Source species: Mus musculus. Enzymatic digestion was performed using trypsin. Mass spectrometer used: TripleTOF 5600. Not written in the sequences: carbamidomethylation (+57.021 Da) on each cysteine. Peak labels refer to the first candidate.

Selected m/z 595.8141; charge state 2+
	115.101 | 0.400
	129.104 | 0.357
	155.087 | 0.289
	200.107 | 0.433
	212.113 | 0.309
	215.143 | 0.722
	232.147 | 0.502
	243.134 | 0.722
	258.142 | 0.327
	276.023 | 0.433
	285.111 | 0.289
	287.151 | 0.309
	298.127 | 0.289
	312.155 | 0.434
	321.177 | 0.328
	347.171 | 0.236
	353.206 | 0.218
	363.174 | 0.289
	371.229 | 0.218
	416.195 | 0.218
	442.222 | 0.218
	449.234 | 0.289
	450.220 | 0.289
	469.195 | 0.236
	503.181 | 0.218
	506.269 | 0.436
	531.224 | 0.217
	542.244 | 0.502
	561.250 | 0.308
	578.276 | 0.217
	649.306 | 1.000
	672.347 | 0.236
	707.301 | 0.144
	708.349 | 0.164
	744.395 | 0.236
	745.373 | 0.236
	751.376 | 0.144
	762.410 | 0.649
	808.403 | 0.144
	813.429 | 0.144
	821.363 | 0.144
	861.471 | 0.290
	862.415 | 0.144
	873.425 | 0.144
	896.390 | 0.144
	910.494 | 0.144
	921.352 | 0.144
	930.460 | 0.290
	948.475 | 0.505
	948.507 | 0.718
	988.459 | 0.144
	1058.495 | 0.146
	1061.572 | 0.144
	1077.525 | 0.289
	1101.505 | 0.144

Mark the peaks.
{"y3+": 321.18, "y4+": 450.22, "y5+": 578.28, "y6+": 649.31, "y7+": 762.41, "y8+": 861.47, "y9+": 948.51, "y10+": 1077.53, "b2+": 243.13, "y5-NH3+": 561.25, "y7-H2O+": 744.40, "y7-NH3+": 745.37, "b3-H2O+": 312.16, "a2+": 215.14, "internal SVIA": 371.23}

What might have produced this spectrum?
LESVIAQESSK [0.99]

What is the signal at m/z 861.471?
The peak at m/z 861.471 is y8+: the last 8 residues (VIAQESSK), charge 1+.